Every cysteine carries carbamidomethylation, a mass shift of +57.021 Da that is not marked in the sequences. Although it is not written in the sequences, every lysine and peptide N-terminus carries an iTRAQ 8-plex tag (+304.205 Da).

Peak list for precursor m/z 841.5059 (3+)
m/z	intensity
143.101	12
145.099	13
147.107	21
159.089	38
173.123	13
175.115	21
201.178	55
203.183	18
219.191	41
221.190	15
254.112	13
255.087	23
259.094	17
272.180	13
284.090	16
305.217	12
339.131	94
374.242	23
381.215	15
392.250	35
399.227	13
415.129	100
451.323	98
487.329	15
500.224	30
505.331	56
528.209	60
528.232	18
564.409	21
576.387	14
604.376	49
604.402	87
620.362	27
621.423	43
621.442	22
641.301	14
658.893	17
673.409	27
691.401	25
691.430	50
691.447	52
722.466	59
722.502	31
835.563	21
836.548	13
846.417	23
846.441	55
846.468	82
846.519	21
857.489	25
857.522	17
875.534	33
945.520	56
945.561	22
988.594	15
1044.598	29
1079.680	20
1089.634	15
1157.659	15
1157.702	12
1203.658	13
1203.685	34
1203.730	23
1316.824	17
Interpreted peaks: y1 (451.32), y2 (564.41), y3 (621.42), y4 (722.47), y5 (835.56), b1 (392.25), b2 (505.33), b3 (604.40), b4 (691.43), b7 (988.59), b8 (1089.63), b9 (1203.69), b4-H2O (673.41), b6-H2O (857.49), PSIT internal (399.23), immonium W (159.09)
Proposed peptide: SLVSPSITNIQGWLTGLK (prob. 99%)
Modified residues: only the fixed ones
Error: +9.1 ppm
Bonds covered: 12 of 17
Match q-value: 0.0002
Neutral mass: 2521.496 Da
Order taken from the database: P5-I7, I10-W13

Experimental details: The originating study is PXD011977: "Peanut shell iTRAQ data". The sample originates from Arachis hypogaea. Conditions of this sample: run type: fraction series; material: shell; extract: high-pH reversed-phase peptide fraction; itraq channels: mixed treatment conditions. Digested with trypsin. Instrument of acquisition: TripleTOF 5600.